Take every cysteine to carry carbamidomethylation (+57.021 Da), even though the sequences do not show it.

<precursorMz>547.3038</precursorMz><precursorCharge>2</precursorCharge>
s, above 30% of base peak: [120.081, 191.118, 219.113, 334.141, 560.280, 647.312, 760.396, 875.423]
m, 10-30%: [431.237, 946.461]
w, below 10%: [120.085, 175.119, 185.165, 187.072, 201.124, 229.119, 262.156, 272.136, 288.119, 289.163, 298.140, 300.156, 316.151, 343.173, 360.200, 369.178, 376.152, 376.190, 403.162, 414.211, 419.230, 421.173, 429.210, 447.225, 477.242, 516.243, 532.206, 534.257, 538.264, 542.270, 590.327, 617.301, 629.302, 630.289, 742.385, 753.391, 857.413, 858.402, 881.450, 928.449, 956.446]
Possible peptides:
* VIQYLTSNR - strong
PTMs: none | Formula: C48H80N14O15 | Precursor mass error: +0.3 ppm | Intensity explained: 3% | Bond coverage: 7 of 8 | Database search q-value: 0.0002 | Measured neutral mass: 1092.593 Da
Ion assignments: 175.12 (y(1)), 185.17 (a(2)), 272.14 (y(2)-NH3), 289.16 (y(2)), 376.19 (y(3)), 477.24 (y(4)), 590.33 (y(5)), 753.39 (y(6)), 881.45 (y(7))
Probably mixed in: FADLSEAANR/2 at m/z 547.27, with 219.11 (b(2)), 334.14 (b(3)), 360.20 (y(3)), 431.24 (y(4)), 447.23 (b(4)), 534.26 (b(5)), 560.28 (y(5)), 647.31 (y(6)), 760.40 (y(7)), 875.42 (y(8)), 946.46 (y(9))

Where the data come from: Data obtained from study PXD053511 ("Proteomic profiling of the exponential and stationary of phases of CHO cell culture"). Taxonomy: Cricetulus griseus. A non-antibody-producing CHO-K1GS cell line was grown in shake flasks to compare the proteome of exponential and stationary growth phases. Cells were harvested at 96 h (exponential, n = 4 flasks) and at 168 h (stationary, n = 4 flasks) after seeding. Sample details: strain: CHO-K1GS (non-antibody producing); material: cell pellet; medium: CD FortiCHO with 4 mM L-glutamine; treatment: cycloheximide before harvest; dose: 100 µg/ml for 5 min; time: 96 h (exponential phase). Peptides were generated by digestion with trypsin. The spectra come from Orbitrap Eclipse, and fragmentation was by HCD.